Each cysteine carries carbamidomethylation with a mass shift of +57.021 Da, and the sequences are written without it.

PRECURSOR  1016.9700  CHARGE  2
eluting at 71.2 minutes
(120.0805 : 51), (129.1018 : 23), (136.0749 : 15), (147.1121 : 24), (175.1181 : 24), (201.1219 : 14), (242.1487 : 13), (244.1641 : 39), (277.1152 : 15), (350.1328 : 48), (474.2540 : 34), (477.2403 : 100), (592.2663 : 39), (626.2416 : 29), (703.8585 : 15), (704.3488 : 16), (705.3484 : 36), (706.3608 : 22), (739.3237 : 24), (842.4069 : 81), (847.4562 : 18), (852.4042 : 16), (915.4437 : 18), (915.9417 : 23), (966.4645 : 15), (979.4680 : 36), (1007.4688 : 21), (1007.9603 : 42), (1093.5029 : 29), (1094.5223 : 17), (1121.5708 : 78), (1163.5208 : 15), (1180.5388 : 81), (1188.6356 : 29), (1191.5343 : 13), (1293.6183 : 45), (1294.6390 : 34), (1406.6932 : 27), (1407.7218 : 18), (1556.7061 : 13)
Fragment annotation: 175.1181 is y(1)+ +R, 477.2403 is y(4)+ +SQS, 592.2663 is y(5)+ +D, 705.3484 is y(6)+ +L, 842.4069 is y(7)+ +H, 979.4680 is y(8)+ +H, 1093.5029 is y(9)+ +N, 1180.5388 is y(10)+ +S, 1293.6183 is y(11)+ +L, 1406.6932 is y(12)+ +L, 703.8585 is y(12)++, 915.4437 is y(15)++ +FFE, 350.1328 is b(3)+ +SDF, 626.2416 is b(5)+ +FE, 739.3237 is b(6)+ +L, 852.4042 is b(7)+ +L, 1163.5208 is y(10)-NH3+, 1007.4688 is prec-H2O++, 1007.9603 is prec-NH3++, 201.1219 is int. LS, 277.1152 is int. FE, 120.0805 is imm F, 915.9417 is y(15)++ isotope
Peptide: SDFFELLSNHHLDSQSR via the M+1 peak, 0.90
Modified residues: none
Formula: C88H130N26O30
From protein: Transcription elongation regulator 1 (TCERG1, O14776)
Species: Homo sapiens
Neutral mass: 2031.925 Da (M+1 peak)
Order not fixed by the main ion series: S1-D2, F4-E5, S14-S16

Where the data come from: Taxonomy: Homo sapiens. Sample conditions: run type: fraction series; strain: HEK293; material: cells; dose: 1 mg peptide; fraction: 03. Cleaved with trypsin. Fragmented by HCD.